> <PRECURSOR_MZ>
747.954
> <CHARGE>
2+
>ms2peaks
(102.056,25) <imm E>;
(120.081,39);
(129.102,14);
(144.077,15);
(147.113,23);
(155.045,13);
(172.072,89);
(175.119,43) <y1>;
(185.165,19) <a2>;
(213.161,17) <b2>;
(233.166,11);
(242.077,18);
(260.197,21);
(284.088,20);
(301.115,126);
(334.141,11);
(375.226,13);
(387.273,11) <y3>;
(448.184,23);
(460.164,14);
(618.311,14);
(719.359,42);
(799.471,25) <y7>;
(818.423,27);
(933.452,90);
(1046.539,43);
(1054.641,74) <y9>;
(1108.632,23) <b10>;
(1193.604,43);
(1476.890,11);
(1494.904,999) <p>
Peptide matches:
1. LVIDRVPSVEIVR	very likely
Modifications: none | Chemical formula: C67H119N19O19 | Matched intensity: 63% | Bonds covered: 5 of 12 | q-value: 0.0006 | Protein match: Glutamate-1-semialdehyde 2,1-aminomutase (hemL, P30949) | Taxon: Bacillus subtilis | Precursor neutral mass: 1493.893 Da | Residues whose order the peaks leave open: L1-V2, I3-D4, R5-V6, P7-E10, I11-V12

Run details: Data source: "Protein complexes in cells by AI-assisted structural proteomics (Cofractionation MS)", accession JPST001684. Source species: Bacillus subtilis subsp. subtilis str. 168. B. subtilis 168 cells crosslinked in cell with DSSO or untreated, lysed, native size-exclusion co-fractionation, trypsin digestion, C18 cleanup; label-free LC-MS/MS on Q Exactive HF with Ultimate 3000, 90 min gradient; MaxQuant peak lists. Sample details: strain: 168. Proteolytic enzyme: trypsin.